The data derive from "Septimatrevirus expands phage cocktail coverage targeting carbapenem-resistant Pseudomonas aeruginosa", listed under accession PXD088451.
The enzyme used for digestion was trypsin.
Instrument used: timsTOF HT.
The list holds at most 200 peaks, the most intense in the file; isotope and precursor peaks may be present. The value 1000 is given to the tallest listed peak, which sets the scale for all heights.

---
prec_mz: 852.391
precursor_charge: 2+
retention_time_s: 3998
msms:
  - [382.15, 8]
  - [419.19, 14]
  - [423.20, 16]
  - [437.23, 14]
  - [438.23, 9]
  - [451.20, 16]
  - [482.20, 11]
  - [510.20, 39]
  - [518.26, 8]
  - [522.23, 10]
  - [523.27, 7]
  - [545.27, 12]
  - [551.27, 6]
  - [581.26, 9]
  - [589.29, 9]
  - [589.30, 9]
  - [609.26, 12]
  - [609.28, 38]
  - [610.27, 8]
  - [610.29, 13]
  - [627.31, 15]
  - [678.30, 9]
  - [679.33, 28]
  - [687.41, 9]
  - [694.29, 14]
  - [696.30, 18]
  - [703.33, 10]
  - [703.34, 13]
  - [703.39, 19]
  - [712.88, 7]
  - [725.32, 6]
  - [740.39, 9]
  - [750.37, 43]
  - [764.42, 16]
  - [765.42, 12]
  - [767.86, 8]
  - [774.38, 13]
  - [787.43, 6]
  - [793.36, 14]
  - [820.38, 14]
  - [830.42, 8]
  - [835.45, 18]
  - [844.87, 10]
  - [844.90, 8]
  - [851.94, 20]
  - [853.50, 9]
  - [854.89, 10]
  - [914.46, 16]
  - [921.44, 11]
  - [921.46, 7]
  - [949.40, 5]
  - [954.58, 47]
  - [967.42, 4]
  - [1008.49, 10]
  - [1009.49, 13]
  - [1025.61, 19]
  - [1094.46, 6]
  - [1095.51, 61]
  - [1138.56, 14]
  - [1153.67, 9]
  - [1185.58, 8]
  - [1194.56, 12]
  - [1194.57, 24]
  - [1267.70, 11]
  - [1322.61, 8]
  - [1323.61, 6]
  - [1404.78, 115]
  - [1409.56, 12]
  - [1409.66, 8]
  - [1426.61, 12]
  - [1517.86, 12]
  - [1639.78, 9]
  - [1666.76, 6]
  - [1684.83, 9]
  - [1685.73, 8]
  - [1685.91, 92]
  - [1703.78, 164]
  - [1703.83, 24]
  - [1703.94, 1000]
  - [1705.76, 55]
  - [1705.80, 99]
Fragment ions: 419.19 = y3+, 518.26 = y4+, 589.30 = y5+, 703.33 = y6+, 774.38 = y7+, 921.44 = y8+, 1008.49 = y9+, 1095.51 = y10+, 1194.57 = y11+, 1322.61 = y13+, 1409.66 = y14+, 382.15 = b3+, 510.20 = b5+, 609.28 = b6+, 696.30 = b7+, 589.29 = y11-NH3++, 545.27 = b6-CH4SO+, 678.30 = b7-H2O+, 482.20 = a5+, 1703.78 = precursor+, 1009.49 = y9+ M+1, 1323.61 = y13+ M+1
Top candidate: M[Oxidation]FSGAVSSFANAVDER (confidence 90%)
PTMs: oxidation on M1; Chemical formula: C72H110N20O26S; Theoretical neutral mass: 1702.7621 Da; Intensity explained: 20%; Backbone bonds with an ion: 11 of 15; Source protein: Internal (Core) protein (A0A6M4B765); Observed mass: 1702.767 Da; Specificity: one end was not made by the enzyme